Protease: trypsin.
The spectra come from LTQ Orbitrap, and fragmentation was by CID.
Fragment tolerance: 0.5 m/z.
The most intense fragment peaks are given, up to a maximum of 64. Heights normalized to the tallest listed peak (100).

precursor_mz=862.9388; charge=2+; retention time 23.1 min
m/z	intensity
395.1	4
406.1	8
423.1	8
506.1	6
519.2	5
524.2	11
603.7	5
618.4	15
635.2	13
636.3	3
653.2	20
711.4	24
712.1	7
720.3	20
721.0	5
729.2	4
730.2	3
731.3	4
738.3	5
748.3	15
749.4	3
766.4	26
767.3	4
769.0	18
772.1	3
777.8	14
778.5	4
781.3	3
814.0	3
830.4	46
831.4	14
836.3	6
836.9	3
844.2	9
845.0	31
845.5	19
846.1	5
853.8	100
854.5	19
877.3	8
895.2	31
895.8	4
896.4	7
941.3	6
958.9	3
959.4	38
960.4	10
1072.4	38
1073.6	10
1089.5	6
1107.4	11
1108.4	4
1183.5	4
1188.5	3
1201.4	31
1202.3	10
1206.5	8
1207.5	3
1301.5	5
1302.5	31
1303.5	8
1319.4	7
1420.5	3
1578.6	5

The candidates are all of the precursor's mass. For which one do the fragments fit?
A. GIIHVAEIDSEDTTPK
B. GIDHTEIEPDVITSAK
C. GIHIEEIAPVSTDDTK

Choose B, GIDHTEIEPDVITSAK. Matched b and y ions stand at 6 for A, 22 for B and 5 for C.

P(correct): 0.99
Peak assignments: 395.1 -> a_4, 406.1 -> y_4, 423.1 -> b_4, 506.1 -> b_5-H2O, 519.2 -> y_5, 524.2 -> b_5, 603.7 -> b_11²⁺, 618.4 -> y_6, 635.2 -> b_6-H2O, 636.3 -> b_6-H2O+i, 653.2 -> b_6, 711.4 -> y_13-H2O²⁺ or b_13²⁺, 720.3 -> y_13²⁺, 738.3 -> a_7, 748.3 -> b_7-H2O, 749.4 -> b_7-H2O+i, 766.4 -> b_7, 767.3 -> b_7+i, 769.0 -> y_14-H2O²⁺, 777.8 -> y_14²⁺, 830.4 -> y_8, 831.4 -> y_8+i, 853.8 -> p-H2O²⁺, 877.3 -> b_8-H2O, 895.2 -> b_8, 941.3 -> y_9-H2O, 959.4 -> y_9, 960.4 -> y_9+i, 1072.4 -> y_10, 1073.6 -> y_10+i, 1089.5 -> b_10-H2O, 1107.4 -> b_10, 1108.4 -> b_10+i, 1183.5 -> y_11-H2O, 1188.5 -> b_11-H2O, 1201.4 -> y_11, 1202.3 -> y_11+i, 1206.5 -> b_11, 1207.5 -> b_11+i, 1301.5 -> b_12-H2O, 1302.5 -> y_12, 1303.5 -> y_12+i, 1420.5 -> b_13, 1578.6 -> b_15